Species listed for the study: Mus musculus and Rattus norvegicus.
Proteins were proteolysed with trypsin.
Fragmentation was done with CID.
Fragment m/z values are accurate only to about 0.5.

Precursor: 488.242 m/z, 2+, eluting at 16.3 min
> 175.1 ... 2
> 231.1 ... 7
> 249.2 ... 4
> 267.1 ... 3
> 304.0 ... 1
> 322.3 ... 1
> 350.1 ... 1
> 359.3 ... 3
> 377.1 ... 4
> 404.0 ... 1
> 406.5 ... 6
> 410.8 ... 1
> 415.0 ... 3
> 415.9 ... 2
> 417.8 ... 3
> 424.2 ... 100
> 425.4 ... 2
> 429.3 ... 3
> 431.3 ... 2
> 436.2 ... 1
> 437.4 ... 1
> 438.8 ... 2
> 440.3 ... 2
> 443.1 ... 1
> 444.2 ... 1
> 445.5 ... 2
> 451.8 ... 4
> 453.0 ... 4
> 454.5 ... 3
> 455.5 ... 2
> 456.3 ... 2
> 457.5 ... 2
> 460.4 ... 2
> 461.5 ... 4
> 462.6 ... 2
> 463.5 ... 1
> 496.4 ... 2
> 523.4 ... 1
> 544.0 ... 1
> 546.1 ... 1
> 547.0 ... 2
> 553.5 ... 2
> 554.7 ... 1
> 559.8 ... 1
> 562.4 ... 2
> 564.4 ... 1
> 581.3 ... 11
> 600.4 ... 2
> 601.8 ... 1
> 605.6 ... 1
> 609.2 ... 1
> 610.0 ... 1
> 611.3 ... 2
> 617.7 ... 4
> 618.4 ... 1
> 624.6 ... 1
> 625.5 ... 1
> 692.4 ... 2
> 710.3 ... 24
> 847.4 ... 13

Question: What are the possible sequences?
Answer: KHEQMFR
Conf.: 99%

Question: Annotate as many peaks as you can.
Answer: 175.1 (y1), 249.2 (b2-NH3), 377.1 (b3-H2O), 424.2 (y6(2+)), 581.3 (y4), 692.4 (y5-H2O), 710.3 (y5), 847.4 (y6)

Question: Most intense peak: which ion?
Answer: Identity of m/z 424.2: y6(2+) - the last 6 residues (HEQMFR), charge 2+.

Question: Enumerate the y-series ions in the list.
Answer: y1, y4, y5 and y6.

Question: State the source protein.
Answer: Glutamate receptor ionotropic, NMDA 1 (Grin1, P35438, Mus musculus), residues 37 to 43 (shared; other genes: 1).